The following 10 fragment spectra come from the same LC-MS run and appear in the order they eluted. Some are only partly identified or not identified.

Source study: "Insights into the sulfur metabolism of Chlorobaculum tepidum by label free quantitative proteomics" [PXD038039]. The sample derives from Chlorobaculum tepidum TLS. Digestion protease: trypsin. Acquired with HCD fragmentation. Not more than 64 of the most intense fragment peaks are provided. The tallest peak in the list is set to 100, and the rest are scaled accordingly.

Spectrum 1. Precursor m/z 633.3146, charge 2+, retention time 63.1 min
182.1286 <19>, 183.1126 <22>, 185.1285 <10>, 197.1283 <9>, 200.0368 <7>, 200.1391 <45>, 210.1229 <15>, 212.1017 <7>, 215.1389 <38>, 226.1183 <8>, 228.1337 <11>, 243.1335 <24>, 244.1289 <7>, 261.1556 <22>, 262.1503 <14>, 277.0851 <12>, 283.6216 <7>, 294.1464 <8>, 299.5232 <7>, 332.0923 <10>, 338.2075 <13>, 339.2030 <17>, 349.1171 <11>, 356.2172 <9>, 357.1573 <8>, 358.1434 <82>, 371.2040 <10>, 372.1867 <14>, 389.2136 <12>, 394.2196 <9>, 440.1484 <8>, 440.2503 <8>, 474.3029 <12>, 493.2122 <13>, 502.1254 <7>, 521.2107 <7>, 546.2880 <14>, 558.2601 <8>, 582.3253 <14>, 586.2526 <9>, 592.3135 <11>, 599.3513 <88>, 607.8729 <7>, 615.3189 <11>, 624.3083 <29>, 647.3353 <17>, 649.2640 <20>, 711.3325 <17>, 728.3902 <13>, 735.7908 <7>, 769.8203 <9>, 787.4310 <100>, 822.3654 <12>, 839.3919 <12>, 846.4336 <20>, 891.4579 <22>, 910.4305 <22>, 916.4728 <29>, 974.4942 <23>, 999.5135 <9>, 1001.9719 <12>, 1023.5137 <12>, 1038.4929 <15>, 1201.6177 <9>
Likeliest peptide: QVM(ox)YEPLQNK
Probability: 99%
Peptide ends: one end was not made by the enzyme
Stretches of unproven order: Q1-V2, P6-L7, N9-K10
Labelled peaks:
182.1286 <19> ?, 183.1126 <22> ?, 185.1285 <10> ?, 197.1283 <9> ?, 200.0368 <7> ?, 200.1391 <45> a2, 210.1229 <15> b2-H2O, 212.1017 <7> ?, 215.1389 <38> ?, 226.1183 <8> ?, 228.1337 <11> b2, 243.1335 <24> ?, 244.1289 <7> y2-NH3, 261.1556 <22> y2, 262.1503 <14> ?, 277.0851 <12> ?, 283.6216 <7> ?, 294.1464 <8> ?, 299.5232 <7> ?, 332.0923 <10> ?, 338.2075 <13> ?, 339.2030 <17> int PLQ, 349.1171 <11> ?, 356.2172 <9> ?, 357.1573 <8> b3-H2O, 358.1434 <82> b3-NH3, 371.2040 <10> y3-H2O, 372.1867 <14> y3-NH3, 389.2136 <12> y3, 394.2196 <9> ?, 440.1484 <8> int M(ox)YE, 440.2503 <8> ?, 474.3029 <12> ?, 493.2122 <13> ?, 502.1254 <7> ?, 521.2107 <7> b4-NH3, 546.2880 <14> ?, 558.2601 <8> ?, 582.3253 <14> y5-NH3, 586.2526 <9> ?, 592.3135 <11> ?, 599.3513 <88> y5, 607.8729 <7> ?, 615.3189 <11> ?, 624.3083 <29> prec-H2O++, 647.3353 <17> ?, 649.2640 <20> b5-H2O, 711.3325 <17> ?, 728.3902 <13> y6, 735.7908 <7> ?, 769.8203 <9> ?, 787.4310 <100> ?, 822.3654 <12> ?, 839.3919 <12> ?, 846.4336 <20> ?, 891.4579 <22> y7, 910.4305 <22> ?, 916.4728 <29> ?, 974.4942 <23> y8-CH4SO, 999.5135 <9> ?, 1001.9719 <12> ?, 1023.5137 <12> ?, 1038.4929 <15> y8, 1201.6177 <9> ?

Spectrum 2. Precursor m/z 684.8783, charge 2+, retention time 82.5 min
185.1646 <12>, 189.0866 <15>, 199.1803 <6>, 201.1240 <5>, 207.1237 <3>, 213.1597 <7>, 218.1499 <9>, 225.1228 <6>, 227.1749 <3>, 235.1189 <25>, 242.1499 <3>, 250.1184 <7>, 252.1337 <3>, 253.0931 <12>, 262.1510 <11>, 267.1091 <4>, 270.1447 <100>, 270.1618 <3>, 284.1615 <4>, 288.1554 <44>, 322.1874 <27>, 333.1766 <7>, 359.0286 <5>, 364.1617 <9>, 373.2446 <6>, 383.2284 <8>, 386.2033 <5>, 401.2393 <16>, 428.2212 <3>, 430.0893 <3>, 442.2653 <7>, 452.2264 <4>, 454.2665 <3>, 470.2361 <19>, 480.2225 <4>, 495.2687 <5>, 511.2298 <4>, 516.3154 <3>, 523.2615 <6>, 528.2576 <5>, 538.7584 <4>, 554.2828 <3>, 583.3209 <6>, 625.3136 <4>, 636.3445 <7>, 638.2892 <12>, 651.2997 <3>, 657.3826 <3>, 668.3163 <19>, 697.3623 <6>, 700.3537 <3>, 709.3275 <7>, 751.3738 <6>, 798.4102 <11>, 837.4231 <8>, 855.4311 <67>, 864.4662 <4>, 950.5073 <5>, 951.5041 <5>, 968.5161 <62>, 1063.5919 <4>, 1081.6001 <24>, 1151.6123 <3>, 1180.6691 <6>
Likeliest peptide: STVILGTNLHDAK
Probability: 99%
Peptide ends: one end was not made by the enzyme
Stretches of unproven order: S1-T2, A12-K13
Labelled peaks:
185.1646 <12> int VI-CO, 189.0866 <15> b2, 199.1803 <6> int IL-CO, 201.1240 <5> y2-NH3, 207.1237 <3> ?, 213.1597 <7> int VI, 218.1499 <9> y2, 225.1228 <6> ?, 227.1749 <3> int IL, 235.1189 <25> ?, 242.1499 <3> ?, 250.1184 <7> ?, 252.1337 <3> ?, 253.0931 <12> int HD, 262.1510 <11> ?, 267.1091 <4> ?, 270.1447 <100> b3-H2O, 270.1618 <3> ?, 284.1615 <4> ?, 288.1554 <44> b3, 322.1874 <27> ?, 333.1766 <7> y3, 359.0286 <5> ?, 364.1617 <9> ?, 373.2446 <6> a4, 383.2284 <8> b4-H2O, 386.2033 <5> int LGTN, 401.2393 <16> b4, 428.2212 <3> y8++, 430.0893 <3> ?, 442.2653 <7> ?, 452.2264 <4> y4-H2O, 454.2665 <3> ?, 470.2361 <19> y4, 480.2225 <4> int NLHD, 495.2687 <5> ?, 511.2298 <4> ?, 516.3154 <3> ?, 523.2615 <6> ?, 528.2576 <5> ?, 538.7584 <4> ?, 554.2828 <3> ?, 583.3209 <6> y5, 625.3136 <4> ?, 636.3445 <7> ?, 638.2892 <12> ?, 651.2997 <3> ?, 657.3826 <3> ?, 668.3163 <19> ?, 697.3623 <6> y6, 700.3537 <3> ?, 709.3275 <7> ?, 751.3738 <6> ?, 798.4102 <11> y7, 837.4231 <8> y8-H2O, 855.4311 <67> y8, 864.4662 <4> ?, 950.5073 <5> y9-H2O, 951.5041 <5> y9-H2O isotope, 968.5161 <62> y9, 1063.5919 <4> y10-H2O, 1081.6001 <24> y10, 1151.6123 <3> b11, 1180.6691 <6> y11

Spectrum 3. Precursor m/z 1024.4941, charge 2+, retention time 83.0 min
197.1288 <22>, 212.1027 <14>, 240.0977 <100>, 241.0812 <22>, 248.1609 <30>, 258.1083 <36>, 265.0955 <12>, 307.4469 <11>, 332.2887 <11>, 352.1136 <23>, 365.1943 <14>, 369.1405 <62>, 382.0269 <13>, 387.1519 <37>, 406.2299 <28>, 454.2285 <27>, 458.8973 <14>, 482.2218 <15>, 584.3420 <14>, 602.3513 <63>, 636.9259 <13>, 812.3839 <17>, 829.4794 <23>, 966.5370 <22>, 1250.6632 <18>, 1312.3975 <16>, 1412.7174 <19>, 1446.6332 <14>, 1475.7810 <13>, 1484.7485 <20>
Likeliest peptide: EQEIAYAM(ox)EHNIPVSATK isolated at M+1
Probability: 90%
Stretches of unproven order: E1-Q2, I4-E9, N11-I12, P13-V14, S15-A16, T17-K18
Labelled peaks:
197.1288 <22> int PV, 212.1027 <14> ?, 240.0977 <100> b2-H2O, 241.0812 <22> b2-NH3, 248.1609 <30> y2, 258.1083 <36> b2, 265.0955 <12> ?, 307.4469 <11> ?, 332.2887 <11> ?, 352.1136 <23> ?, 365.1943 <14> int HNI, 369.1405 <62> b3-H2O, 382.0269 <13> ?, 387.1519 <37> b3, 406.2299 <28> y4, 454.2285 <27> ?, 458.8973 <14> ?, 482.2218 <15> b4-H2O, 584.3420 <14> y6-H2O, 602.3513 <63> y6, 636.9259 <13> ?, 812.3839 <17> b14-H2O++, 829.4794 <23> y8, 966.5370 <22> y9, 1250.6632 <18> ?, 1312.3975 <16> ?, 1412.7174 <19> y13-CH4SO, 1446.6332 <14> ?, 1475.7810 <13> ?, 1484.7485 <20> ?

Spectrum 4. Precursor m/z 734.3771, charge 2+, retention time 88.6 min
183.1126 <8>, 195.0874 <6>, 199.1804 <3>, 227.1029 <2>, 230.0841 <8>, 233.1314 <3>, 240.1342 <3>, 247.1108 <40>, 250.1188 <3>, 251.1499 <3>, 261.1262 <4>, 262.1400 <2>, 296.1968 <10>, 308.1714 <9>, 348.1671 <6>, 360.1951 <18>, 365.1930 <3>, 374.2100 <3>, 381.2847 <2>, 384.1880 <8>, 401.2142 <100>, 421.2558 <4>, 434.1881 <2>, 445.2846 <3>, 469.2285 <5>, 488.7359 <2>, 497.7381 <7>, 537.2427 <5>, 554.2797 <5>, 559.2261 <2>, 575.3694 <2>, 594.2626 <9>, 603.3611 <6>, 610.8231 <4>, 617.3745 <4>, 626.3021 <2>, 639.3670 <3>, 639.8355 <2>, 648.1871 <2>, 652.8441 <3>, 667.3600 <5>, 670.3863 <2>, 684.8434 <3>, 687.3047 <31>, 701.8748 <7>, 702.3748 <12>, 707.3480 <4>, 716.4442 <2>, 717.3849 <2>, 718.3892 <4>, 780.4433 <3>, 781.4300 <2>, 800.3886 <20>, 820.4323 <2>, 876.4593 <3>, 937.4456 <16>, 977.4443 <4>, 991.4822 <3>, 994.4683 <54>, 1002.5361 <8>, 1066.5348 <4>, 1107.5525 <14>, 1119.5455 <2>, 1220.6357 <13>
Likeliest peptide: VM(ox)LIGHLGNDPER isolated at M+1
Probability: 99%
Stretches of unproven order: V1-M2, G8-D10, P11-R13
Labelled peaks:
183.1126 <8> b2-CH4SO, 195.0874 <6> int GH, 199.1804 <3> ?, 227.1029 <2> int PE, 230.0841 <8> ?, 233.1314 <3> int M(ox)L-CO, 240.1342 <3> ?, 247.1108 <40> b2, 250.1188 <3> ?, 251.1499 <3> int HL, 261.1262 <4> int M(ox)L, 262.1400 <2> ?, 296.1968 <10> b3-CH4SO, 308.1714 <9> int IGH, 348.1671 <6> ?, 360.1951 <18> b3, 365.1930 <3> int GHLG, 374.2100 <3> int M(ox)LI, 381.2847 <2> ?, 384.1880 <8> y3-NH3, 401.2142 <100> y3, 421.2558 <4> int LIGH, 434.1881 <2> ?, 445.2846 <3> ?, 469.2285 <5> y8++, 488.7359 <2> y9-H2O++, 497.7381 <7> y9++, 537.2427 <5> ?, 554.2797 <5> y10++, 559.2261 <2> ?, 575.3694 <2> ?, 594.2626 <9> ?, 603.3611 <6> b6-CH4SO, 610.8231 <4> y11++, 617.3745 <4> ?, 626.3021 <2> ?, 639.3670 <3> a6, 639.8355 <2> ?, 648.1871 <2> ?, 652.8441 <3> ?, 667.3600 <5> b6, 670.3863 <2> ?, 684.8434 <3> ?, 687.3047 <31> y6, 701.8748 <7> prec-CH4SO++, 702.3748 <12> prec-CH4SO++ isotope, 707.3480 <4> ?, 716.4442 <2> b7-CH4SO, 717.3849 <2> ?, 718.3892 <4> ?, 780.4433 <3> b7, 781.4300 <2> ?, 800.3886 <20> y7, 820.4323 <2> ?, 876.4593 <3> ?, 937.4456 <16> y8, 977.4443 <4> y9-NH3, 991.4822 <3> ?, 994.4683 <54> y9, 1002.5361 <8> b10-CH4SO, 1066.5348 <4> b10, 1107.5525 <14> y10, 1119.5455 <2> ?, 1220.6357 <13> y11

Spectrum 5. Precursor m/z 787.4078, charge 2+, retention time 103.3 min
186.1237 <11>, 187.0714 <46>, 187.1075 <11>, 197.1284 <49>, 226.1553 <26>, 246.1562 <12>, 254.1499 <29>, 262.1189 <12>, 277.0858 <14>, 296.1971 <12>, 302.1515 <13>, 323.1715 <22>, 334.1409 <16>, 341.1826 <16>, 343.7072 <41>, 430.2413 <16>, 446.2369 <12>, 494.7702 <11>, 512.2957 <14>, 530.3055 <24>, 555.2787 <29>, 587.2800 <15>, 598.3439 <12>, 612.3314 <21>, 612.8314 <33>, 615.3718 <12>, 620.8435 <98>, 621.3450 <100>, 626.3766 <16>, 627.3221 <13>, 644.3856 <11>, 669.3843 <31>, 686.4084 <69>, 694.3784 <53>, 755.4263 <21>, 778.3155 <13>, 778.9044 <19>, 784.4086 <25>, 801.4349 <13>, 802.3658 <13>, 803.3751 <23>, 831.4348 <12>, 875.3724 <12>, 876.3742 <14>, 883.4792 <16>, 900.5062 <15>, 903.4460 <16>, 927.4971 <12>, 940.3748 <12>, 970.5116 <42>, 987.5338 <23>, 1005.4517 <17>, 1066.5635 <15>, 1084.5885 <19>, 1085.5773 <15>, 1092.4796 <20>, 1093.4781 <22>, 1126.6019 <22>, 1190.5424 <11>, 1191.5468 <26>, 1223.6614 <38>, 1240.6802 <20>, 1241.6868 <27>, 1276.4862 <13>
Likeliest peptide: GEFPGVSVDAGGGLRR
Probability: 90%
Peptide ends: one end was not made by the enzyme
Stretches of unproven order: G1-E2, P4-V6, G11-R16
Labelled peaks:
186.1237 <11> ?, 187.0714 <46> b2, 187.1075 <11> int VS, 197.1284 <49> ?, 226.1553 <26> ?, 246.1562 <12> ?, 254.1499 <29> int PGV, 262.1189 <12> ?, 277.0858 <14> ?, 296.1971 <12> ?, 302.1515 <13> int FPG, 323.1715 <22> ?, 334.1409 <16> b3, 341.1826 <16> int PGVS, 343.7072 <41> ?, 430.2413 <16> ?, 446.2369 <12> ?, 494.7702 <11> ?, 512.2957 <14> ?, 530.3055 <24> ?, 555.2787 <29> int PGVSVD, 587.2800 <15> b6, 598.3439 <12> y6-NH3, 612.3314 <21> y13-NH3++, 612.8314 <33> ?, 615.3718 <12> y6, 620.8435 <98> y13++, 621.3450 <100> y13++ isotope, 626.3766 <16> ?, 627.3221 <13> ?, 644.3856 <11> ?, 669.3843 <31> y7-NH3, 686.4084 <69> y7, 694.3784 <53> y14++, 755.4263 <21> ?, 778.3155 <13> ?, 778.9044 <19> prec-NH3++, 784.4086 <25> y8-NH3, 801.4349 <13> y8, 802.3658 <13> ?, 803.3751 <23> ?, 831.4348 <12> ?, 875.3724 <12> ?, 876.3742 <14> ?, 883.4792 <16> y9-NH3, 900.5062 <15> y9, 903.4460 <16> ?, 927.4971 <12> ?, 940.3748 <12> ?, 970.5116 <42> y10-NH3, 987.5338 <23> y10, 1005.4517 <17> ?, 1066.5635 <15> ?, 1084.5885 <19> ?, 1085.5773 <15> ?, 1092.4796 <20> ?, 1093.4781 <22> ?, 1126.6019 <22> y12-NH3, 1190.5424 <11> ?, 1191.5468 <26> ?, 1223.6614 <38> y13-NH3, 1240.6802 <20> y13, 1241.6868 <27> y13 isotope, 1276.4862 <13> ?

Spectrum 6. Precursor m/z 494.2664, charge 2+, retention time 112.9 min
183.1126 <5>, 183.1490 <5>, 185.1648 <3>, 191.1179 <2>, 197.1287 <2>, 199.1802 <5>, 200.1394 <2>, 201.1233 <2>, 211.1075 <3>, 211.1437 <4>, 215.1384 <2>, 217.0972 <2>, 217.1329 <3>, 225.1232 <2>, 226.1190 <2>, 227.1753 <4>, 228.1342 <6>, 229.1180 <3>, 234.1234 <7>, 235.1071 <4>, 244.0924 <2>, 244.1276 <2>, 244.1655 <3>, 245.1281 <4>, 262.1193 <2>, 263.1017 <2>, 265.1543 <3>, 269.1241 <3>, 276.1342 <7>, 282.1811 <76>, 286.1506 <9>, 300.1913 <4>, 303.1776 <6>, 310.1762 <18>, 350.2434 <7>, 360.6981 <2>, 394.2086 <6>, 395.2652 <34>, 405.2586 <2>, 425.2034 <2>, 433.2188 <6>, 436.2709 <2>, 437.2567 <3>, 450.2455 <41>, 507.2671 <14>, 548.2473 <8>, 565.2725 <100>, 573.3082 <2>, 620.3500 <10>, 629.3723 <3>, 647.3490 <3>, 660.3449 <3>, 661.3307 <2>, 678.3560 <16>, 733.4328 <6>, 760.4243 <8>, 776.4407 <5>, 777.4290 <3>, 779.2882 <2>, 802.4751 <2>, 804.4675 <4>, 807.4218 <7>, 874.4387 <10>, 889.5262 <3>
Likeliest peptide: LN(-nh3)VLDFQR
Probability: 70%
Labelled peaks:
183.1126 <5> a2, 183.1490 <5> ?, 185.1648 <3> ?, 191.1179 <2> ?, 197.1287 <2> ?, 199.1802 <5> ?, 200.1394 <2> ?, 201.1233 <2> int LD-CO, 211.1075 <3> b2, 211.1437 <4> ?, 215.1384 <2> ?, 217.0972 <2> ?, 217.1329 <3> ?, 225.1232 <2> ?, 226.1190 <2> ?, 227.1753 <4> ?, 228.1342 <6> ?, 229.1180 <3> int LD, 234.1234 <7> ?, 235.1071 <4> int DF-CO, 244.0924 <2> ?, 244.1276 <2> ?, 244.1655 <3> ?, 245.1281 <4> ?, 262.1193 <2> ?, 263.1017 <2> int DF, 265.1543 <3> ?, 269.1241 <3> ?, 276.1342 <7> int FQ, 282.1811 <76> a3, 286.1506 <9> y2-NH3, 300.1913 <4> ?, 303.1776 <6> y2, 310.1762 <18> b3, 350.2434 <7> ?, 360.6981 <2> ?, 394.2086 <6> ?, 395.2652 <34> ?, 405.2586 <2> ?, 425.2034 <2> int N(-nh3)VLD, 433.2188 <6> y3-NH3, 436.2709 <2> ?, 437.2567 <3> ?, 450.2455 <41> y3, 507.2671 <14> ?, 548.2473 <8> y4-NH3, 565.2725 <100> y4, 573.3082 <2> ?, 620.3500 <10> ?, 629.3723 <3> ?, 647.3490 <3> ?, 660.3449 <3> y5-H2O, 661.3307 <2> y5-NH3, 678.3560 <16> y5, 733.4328 <6> ?, 760.4243 <8> ?, 776.4407 <5> ?, 777.4290 <3> y6, 779.2882 <2> ?, 802.4751 <2> ?, 804.4675 <4> ?, 807.4218 <7> ?, 874.4387 <10> y7, 889.5262 <3> ?

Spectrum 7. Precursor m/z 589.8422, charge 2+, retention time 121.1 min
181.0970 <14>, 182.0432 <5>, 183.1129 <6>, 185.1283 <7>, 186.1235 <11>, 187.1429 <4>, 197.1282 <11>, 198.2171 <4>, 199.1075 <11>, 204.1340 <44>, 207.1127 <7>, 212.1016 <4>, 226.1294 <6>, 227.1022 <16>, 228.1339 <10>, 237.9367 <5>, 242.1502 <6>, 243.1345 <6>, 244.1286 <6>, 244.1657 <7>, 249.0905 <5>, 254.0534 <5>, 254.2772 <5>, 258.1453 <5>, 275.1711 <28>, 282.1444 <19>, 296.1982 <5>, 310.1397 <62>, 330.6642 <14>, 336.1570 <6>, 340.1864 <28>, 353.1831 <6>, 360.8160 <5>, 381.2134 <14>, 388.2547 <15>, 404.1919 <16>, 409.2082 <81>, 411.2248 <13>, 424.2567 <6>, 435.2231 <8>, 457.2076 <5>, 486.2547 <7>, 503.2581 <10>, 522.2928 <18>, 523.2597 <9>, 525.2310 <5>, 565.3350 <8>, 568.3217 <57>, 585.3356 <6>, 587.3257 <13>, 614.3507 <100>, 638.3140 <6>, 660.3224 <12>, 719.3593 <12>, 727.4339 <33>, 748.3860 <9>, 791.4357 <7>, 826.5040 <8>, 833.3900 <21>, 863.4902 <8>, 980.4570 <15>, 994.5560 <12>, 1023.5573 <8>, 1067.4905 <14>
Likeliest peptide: AIGE(-h2o)VLPELAGK
Probability: 90%
Stretches of unproven order: A1-I2, P7-E8, G11-K12
Labelled peaks:
181.0970 <14> ?, 182.0432 <5> ?, 183.1129 <6> ?, 185.1283 <7> b2, 186.1235 <11> y2-H2O, 187.1429 <4> ?, 197.1282 <11> ?, 198.2171 <4> ?, 199.1075 <11> ?, 204.1340 <44> y2, 207.1127 <7> ?, 212.1016 <4> ?, 226.1294 <6> ?, 227.1022 <16> ?, 228.1339 <10> ?, 237.9367 <5> ?, 242.1502 <6> b3, 243.1345 <6> ?, 244.1286 <6> ?, 244.1657 <7> ?, 249.0905 <5> ?, 254.0534 <5> ?, 254.2772 <5> ?, 258.1453 <5> y3-NH3, 275.1711 <28> y3, 282.1444 <19> int IGE(-h2o), 296.1982 <5> ?, 310.1397 <62> ?, 330.6642 <14> ?, 336.1570 <6> ?, 340.1864 <28> int LPE, 353.1831 <6> b4, 360.8160 <5> ?, 381.2134 <14> int IGE(-h2o)V, 388.2547 <15> y4, 404.1919 <16> ?, 409.2082 <81> ?, 411.2248 <13> int PELA, 424.2567 <6> ?, 435.2231 <8> ?, 457.2076 <5> ?, 486.2547 <7> ?, 503.2581 <10> ?, 522.2928 <18> ?, 523.2597 <9> ?, 525.2310 <5> ?, 565.3350 <8> b6, 568.3217 <57> ?, 585.3356 <6> ?, 587.3257 <13> ?, 614.3507 <100> y6, 638.3140 <6> ?, 660.3224 <12> ?, 719.3593 <12> ?, 727.4339 <33> y7, 748.3860 <9> ?, 791.4357 <7> b8, 826.5040 <8> y8, 833.3900 <21> ?, 863.4902 <8> ?, 980.4570 <15> ?, 994.5560 <12> y10, 1023.5573 <8> ?, 1067.4905 <14> ?

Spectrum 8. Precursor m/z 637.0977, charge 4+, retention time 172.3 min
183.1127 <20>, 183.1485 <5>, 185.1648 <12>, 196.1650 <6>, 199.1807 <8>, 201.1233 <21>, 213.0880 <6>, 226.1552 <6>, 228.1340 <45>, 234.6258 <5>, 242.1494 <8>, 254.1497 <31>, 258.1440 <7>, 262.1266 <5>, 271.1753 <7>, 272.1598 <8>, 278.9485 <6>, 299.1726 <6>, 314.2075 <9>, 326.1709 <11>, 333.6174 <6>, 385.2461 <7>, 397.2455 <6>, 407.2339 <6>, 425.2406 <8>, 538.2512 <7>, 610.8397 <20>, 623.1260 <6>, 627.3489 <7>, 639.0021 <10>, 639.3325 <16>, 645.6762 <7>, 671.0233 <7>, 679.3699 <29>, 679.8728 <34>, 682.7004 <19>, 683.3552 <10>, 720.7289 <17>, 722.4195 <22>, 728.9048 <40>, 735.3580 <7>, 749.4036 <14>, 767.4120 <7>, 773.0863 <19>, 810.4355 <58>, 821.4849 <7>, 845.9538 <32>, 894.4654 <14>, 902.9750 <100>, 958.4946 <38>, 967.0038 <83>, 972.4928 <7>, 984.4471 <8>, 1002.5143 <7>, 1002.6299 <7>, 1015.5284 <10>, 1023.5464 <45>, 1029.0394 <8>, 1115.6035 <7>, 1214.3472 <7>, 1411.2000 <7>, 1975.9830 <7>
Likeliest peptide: GAVASLLQNAYVHRDQVSLISFR isolated at M+1
Probability: 99%
Stretches of unproven order: G1-V3, S5-L6, R14-Q16, S18-R23
Labelled peaks:
183.1127 <20> int SL-H2O, 183.1485 <5> ?, 185.1648 <12> ?, 196.1650 <6> ?, 199.1807 <8> ?, 201.1233 <21> int SL, 213.0880 <6> ?, 226.1552 <6> ?, 228.1340 <45> b3, 234.6258 <5> ?, 242.1494 <8> int LQ, 254.1497 <31> int ASL-H2O, 258.1440 <7> int VAS, 262.1266 <5> ?, 271.1753 <7> a4, 272.1598 <8> int ASL, 278.9485 <6> ?, 299.1726 <6> b4, 314.2075 <9> int SLL, 326.1709 <11> ?, 333.6174 <6> ?, 385.2461 <7> int ASLL, 397.2455 <6> ?, 407.2339 <6> ?, 425.2406 <8> ?, 538.2512 <7> ?, 610.8397 <20> y10++, 623.1260 <6> ?, 627.3489 <7> ?, 639.0021 <10> ?, 639.3325 <16> ?, 645.6762 <7> ?, 671.0233 <7> ?, 679.3699 <29> y11++, 679.8728 <34> y11++ isotope, 682.7004 <19> y17+++, 683.3552 <10> ?, 720.7289 <17> ?, 722.4195 <22> y6, 728.9048 <40> y12++, 735.3580 <7> ?, 749.4036 <14> y19+++, 767.4120 <7> ?, 773.0863 <19> y20+++, 810.4355 <58> y13++, 821.4849 <7> y7, 845.9538 <32> y14++, 894.4654 <14> y15-NH3++, 902.9750 <100> y15++, 958.4946 <38> y16-NH3++, 967.0038 <83> y16++, 972.4928 <7> ?, 984.4471 <8> ?, 1002.5143 <7> ?, 1002.6299 <7> ?, 1015.5284 <10> ?, 1023.5464 <45> y17++, 1029.0394 <8> ?, 1115.6035 <7> ?, 1214.3472 <7> ?, 1411.2000 <7> ?, 1975.9830 <7> ?

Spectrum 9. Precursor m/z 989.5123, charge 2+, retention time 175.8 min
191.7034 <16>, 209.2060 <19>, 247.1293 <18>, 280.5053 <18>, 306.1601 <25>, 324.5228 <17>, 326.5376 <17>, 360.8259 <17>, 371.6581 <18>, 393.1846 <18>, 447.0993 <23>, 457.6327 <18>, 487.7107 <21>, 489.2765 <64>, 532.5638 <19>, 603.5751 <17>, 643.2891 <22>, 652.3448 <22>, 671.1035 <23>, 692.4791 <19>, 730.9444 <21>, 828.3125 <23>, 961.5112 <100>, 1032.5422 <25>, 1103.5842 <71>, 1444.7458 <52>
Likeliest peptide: FWSIGGNIAAPIFN(deam)GGSLR
Probability: 90%
Stretches of unproven order: F1-I4, G5-I8, P11-N14, G15-R19
Labelled peaks:
191.7034 <16> ?, 209.2060 <19> ?, 247.1293 <18> ?, 280.5053 <18> ?, 306.1601 <25> a2, 324.5228 <17> ?, 326.5376 <17> ?, 360.8259 <17> ?, 371.6581 <18> ?, 393.1846 <18> a3, 447.0993 <23> ?, 457.6327 <18> ?, 487.7107 <21> ?, 489.2765 <64> y5, 532.5638 <19> ?, 603.5751 <17> ?, 643.2891 <22> ?, 652.3448 <22> ?, 671.1035 <23> ?, 692.4791 <19> ?, 730.9444 <21> ?, 828.3125 <23> ?, 961.5112 <100> y9, 1032.5422 <25> y10, 1103.5842 <71> y11, 1444.7458 <52> y15

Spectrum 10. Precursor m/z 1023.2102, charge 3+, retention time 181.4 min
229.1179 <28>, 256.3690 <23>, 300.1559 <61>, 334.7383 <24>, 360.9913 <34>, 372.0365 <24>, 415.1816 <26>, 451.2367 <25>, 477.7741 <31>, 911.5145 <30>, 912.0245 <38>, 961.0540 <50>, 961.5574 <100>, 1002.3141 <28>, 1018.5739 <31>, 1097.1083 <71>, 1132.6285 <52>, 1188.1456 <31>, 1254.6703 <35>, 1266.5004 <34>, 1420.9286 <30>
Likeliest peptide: IDAFIDEAGVDVPGIN(deam)LLRPIPGTGVFDR
Probability: 60%
Labelled peaks:
229.1179 <28> b2, 256.3690 <23> ?, 300.1559 <61> b3, 334.7383 <24> ?, 360.9913 <34> ?, 372.0365 <24> ?, 415.1816 <26> ?, 451.2367 <25> ?, 477.7741 <31> ?, 911.5145 <30> ?, 912.0245 <38> y17++, 961.0540 <50> ?, 961.5574 <100> y18++, 1002.3141 <28> ?, 1018.5739 <31> ?, 1097.1083 <71> y21++, 1132.6285 <52> y22++, 1188.1456 <31> y23-H2O++, 1254.6703 <35> y24++, 1266.5004 <34> ?, 1420.9286 <30> ?